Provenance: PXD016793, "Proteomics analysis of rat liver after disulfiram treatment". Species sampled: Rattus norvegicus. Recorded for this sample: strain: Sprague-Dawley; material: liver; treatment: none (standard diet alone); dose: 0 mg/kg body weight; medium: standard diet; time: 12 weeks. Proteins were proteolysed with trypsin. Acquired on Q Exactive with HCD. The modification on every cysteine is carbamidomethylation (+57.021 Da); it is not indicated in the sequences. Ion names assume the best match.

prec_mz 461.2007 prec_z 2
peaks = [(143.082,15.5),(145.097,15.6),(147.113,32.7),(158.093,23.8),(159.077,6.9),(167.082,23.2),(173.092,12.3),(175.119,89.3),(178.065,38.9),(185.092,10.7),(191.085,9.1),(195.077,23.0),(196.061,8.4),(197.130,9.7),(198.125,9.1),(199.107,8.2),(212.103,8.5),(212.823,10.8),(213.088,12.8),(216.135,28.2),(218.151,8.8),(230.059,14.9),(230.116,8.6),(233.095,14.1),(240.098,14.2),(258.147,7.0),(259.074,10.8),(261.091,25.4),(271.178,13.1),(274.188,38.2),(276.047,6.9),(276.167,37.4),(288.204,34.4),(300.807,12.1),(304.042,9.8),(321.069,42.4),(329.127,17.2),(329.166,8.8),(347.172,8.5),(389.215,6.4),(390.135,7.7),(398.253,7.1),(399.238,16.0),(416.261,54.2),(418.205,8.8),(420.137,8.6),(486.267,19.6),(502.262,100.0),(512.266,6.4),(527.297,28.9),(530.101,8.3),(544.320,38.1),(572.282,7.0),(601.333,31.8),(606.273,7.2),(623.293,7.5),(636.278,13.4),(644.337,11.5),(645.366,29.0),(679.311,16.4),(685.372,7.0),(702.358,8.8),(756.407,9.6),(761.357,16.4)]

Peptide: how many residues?
Residues: 7.

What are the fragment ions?
m/z 158.093: y1-NH3
m/z 175.119: y1
m/z 276.167: y2
m/z 321.069: b2
m/z 420.137: b3
m/z 502.262: y4
m/z 601.333: y5
m/z 761.357: y6

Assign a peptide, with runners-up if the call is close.
CCVPETR
Confidence in the match: very high, 99%

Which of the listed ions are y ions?
y1, y2, y4, y5 and y6.

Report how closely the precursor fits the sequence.
The m/z should be 461.1995 in theory, so the error is +2.6 ppm.